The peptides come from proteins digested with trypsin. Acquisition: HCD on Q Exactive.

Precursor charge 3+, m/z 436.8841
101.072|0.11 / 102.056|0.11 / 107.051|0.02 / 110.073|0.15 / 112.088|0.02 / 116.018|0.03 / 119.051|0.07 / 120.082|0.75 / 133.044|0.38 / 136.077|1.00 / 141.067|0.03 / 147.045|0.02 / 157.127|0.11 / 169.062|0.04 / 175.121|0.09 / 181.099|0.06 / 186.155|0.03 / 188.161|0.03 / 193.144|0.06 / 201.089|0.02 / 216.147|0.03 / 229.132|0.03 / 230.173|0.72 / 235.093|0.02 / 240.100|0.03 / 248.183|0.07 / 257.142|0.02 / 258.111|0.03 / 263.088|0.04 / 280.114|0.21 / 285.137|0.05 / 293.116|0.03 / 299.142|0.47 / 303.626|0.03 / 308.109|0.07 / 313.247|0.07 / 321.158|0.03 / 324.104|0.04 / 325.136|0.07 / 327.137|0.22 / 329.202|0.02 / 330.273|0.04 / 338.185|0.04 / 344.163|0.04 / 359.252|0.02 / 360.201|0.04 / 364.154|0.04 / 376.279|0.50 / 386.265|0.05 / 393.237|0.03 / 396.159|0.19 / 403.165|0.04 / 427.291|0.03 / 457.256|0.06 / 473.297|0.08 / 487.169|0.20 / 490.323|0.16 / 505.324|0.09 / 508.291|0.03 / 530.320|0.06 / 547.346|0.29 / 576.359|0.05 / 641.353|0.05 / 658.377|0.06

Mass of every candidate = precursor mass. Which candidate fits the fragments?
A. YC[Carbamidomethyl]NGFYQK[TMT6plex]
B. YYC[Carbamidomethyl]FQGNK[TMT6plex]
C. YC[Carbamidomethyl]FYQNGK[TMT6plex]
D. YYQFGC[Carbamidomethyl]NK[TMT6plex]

YYC[Carbamidomethyl]FQGNK[TMT6plex], choice B. Matching b and y ions: 2 for A, 5 for B, 3 for C and 3 for D.

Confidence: 0.98
Fragment matches:
- 376.279: y(1)
- 490.323: y(2)
- 547.346: y(3)
- 327.137: b(2)
- 487.169: b(3)
- 359.252: y(1)-NH3
- 473.297: y(2)-NH3
- 530.320: y(3)-NH3
- 658.377: y(4)-NH3
- 299.142: a(2)
- 280.114: C[Carbamidomethyl]F-CO internal
- 308.109: C[Carbamidomethyl]F internal
- 324.104: YC[Carbamidomethyl] internal
- 101.072: imm(Q)
- 120.082: imm(F)
- 133.044: imm(C(cam))
- 136.077: imm(Y)
- 230.173: tag ion